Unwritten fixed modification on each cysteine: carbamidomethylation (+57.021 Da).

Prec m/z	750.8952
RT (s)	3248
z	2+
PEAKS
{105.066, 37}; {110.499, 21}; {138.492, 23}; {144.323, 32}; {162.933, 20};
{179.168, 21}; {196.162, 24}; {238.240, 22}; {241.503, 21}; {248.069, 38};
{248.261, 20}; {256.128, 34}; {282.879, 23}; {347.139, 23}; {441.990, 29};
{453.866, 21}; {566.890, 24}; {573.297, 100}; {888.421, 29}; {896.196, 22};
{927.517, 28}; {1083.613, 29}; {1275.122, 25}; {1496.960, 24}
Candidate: SCVAGVILQPSNQK
Match confidence: 90%
Modified residues: only the fixed ones
Chemical formula: C63H109N19O21S
Calculated mass: 1499.7766 Da
Explained intensity: 32%
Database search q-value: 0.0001
Protein: Epiplakin 1 (EPPK1, A0A671YTV5)
Residues: 578-591
Taxon: Sparus aurata
Observed mass: 1499.776 Da
Stretches of unproven order: S1-C2, G5-V6, I7-Q9, P10-K14
Assigned peaks: 248.069 b2 | 347.139 b3 | 573.297 y5 | 927.517 y8 | 1083.613 y10

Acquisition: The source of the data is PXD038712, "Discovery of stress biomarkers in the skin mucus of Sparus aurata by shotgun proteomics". This sample is of Sparus aurata origin. Sample conditions: material: skin mucus; treatment: hypoxia. Enzymatic digestion was performed using trypsin. The instrument was Q Exactive.